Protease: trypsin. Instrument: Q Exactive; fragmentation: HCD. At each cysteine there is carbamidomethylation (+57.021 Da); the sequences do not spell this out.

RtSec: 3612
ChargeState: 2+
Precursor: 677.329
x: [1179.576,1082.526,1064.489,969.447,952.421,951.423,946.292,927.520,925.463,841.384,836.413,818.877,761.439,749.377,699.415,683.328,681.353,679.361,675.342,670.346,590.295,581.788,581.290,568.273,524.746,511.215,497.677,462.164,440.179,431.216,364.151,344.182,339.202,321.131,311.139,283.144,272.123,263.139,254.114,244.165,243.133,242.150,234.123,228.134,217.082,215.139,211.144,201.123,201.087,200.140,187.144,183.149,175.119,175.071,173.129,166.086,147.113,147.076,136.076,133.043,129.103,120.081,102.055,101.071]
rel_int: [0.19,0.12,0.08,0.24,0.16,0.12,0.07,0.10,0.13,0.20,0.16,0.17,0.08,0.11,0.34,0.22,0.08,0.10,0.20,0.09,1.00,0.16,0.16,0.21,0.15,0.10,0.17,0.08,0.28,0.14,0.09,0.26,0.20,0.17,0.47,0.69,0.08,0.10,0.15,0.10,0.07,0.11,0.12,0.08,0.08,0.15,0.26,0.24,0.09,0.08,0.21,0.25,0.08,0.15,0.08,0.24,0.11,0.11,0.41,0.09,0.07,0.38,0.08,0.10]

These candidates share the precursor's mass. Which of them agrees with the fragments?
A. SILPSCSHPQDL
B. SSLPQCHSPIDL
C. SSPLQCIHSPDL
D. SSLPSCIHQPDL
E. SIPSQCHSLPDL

Chosen: C (SSPLQCIHSPDL).

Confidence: very strong, 99%
Peak labels:
- immonium Q, 101.071
- immonium C(cam), 133.043
- a2, 147.076
- b2, 175.071
- b3-H2O, 254.114
- b3, 272.123
- PLQ internal, 339.202
- y3, 344.182
- y4, 431.216
- y5, 568.273
- y10-H2O^2, 581.290
- y10-NH3^2, 581.788
- y10^2, 590.295
- y6, 681.353
- PLQCIH internal, 749.377
- y7, 841.384
- y8-H2O, 951.423
- y8-NH3, 952.421
- y8, 969.447
- y9, 1082.526
- y10, 1179.576